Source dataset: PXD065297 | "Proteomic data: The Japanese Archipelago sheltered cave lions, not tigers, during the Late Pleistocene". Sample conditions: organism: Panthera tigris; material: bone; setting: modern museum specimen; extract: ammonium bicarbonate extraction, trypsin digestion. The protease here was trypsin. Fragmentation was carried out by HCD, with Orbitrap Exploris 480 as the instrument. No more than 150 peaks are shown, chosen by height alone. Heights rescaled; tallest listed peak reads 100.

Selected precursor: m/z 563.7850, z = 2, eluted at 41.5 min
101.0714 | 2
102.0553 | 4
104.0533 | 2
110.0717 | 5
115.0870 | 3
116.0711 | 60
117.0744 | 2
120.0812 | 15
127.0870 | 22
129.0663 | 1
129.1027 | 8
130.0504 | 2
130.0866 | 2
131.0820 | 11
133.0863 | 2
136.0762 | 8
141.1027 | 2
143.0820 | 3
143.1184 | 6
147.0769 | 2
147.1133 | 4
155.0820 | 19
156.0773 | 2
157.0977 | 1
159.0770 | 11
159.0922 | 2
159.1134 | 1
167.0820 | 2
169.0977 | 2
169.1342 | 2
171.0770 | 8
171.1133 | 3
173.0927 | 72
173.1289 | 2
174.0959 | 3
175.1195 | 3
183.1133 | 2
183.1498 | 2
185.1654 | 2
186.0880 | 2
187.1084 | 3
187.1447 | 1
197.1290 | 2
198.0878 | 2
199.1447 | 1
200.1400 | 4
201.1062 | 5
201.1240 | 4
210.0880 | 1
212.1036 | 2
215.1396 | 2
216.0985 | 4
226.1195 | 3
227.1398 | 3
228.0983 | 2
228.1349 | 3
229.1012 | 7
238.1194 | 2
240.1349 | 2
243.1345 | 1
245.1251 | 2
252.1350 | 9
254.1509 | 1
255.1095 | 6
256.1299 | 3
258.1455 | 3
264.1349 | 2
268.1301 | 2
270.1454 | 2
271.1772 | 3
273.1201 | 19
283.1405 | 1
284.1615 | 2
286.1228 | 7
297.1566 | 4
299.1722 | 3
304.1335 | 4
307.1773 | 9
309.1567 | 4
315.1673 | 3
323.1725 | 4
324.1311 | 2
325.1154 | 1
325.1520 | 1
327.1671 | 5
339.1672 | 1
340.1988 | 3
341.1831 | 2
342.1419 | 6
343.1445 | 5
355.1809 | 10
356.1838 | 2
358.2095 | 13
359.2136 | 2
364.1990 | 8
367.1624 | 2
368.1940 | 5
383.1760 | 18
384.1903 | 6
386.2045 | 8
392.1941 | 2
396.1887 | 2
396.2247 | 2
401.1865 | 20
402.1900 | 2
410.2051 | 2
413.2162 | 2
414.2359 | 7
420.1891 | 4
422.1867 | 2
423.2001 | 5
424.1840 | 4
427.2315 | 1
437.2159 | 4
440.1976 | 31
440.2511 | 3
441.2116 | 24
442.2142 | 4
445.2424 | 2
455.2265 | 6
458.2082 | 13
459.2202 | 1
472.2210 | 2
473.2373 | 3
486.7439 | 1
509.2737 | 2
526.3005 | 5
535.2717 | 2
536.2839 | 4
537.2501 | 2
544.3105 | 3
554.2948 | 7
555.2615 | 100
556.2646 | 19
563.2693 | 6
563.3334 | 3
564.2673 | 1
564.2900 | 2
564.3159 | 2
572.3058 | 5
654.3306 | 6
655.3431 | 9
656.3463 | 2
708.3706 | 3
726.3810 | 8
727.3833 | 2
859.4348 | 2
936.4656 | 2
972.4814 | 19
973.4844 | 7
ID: SAGGISVPGPMGP
Confidence: 99%
Modifications: none; Molecular formula: C48H79N13O16S; Intensity explained: 62%; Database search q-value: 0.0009; Precursor neutral mass: 1125.555 Da; Cleavage: one end was not made by the enzyme; Order taken from the database: S1-A2
Fragment assignments:
101.0714	int(AG-CO)
104.0533	immonium M
116.0711	y1
117.0744	y1 isotope
129.0663	int(AG)
131.0820	a2
143.1184	int(GI-CO)
155.0820	y2-H2O
159.0770	b2
159.1134	int(SV-CO)
169.0977	int(SV-H2O)
169.1342	int(VP-CO)
171.1133	int(GI)
173.0927	y2
173.1289	int(IS-CO)
174.0959	y2 isotope
183.1133	int(IS-H2O)
186.0880	int(AGG)
187.1084	int(SV)
197.1290	int(VP)
198.0878	b3-H2O
201.1062	int(PM-CO)
201.1240	int(IS)
216.0985	b3
228.1349	int(GGI)
229.1012	int(PM)
240.1349	int(GIS-H2O)
245.1251	a4
252.1350	int(PGP)
254.1509	int(VPG)
255.1095	b4-H2O
258.1455	int(GIS)
273.1201	b4
284.1615	int(SVP)
286.1228	y3-H2O
299.1722	int(AGGI)
304.1335	y3
315.1673	int(GGIS)
341.1831	int(SVPG)
343.1445	int(GPMG)
358.2095	a5
359.2136	a5 isotope
368.1940	b5-H2O
383.1760	y4-H2O
386.2045	b5
401.1865	y4
402.1900	y4 isotope
440.1976	int(PGPMG)
445.2424	a6
455.2265	b6-H2O
458.2082	y5
473.2373	b6
544.3105	a7
554.2948	b7-H2O
555.2615	y6
556.2646	y6 isotope
572.3058	b7
654.3306	y7
708.3706	b9-H2O
726.3810	b9
727.3833	b9 isotope
936.4656	b11-H2O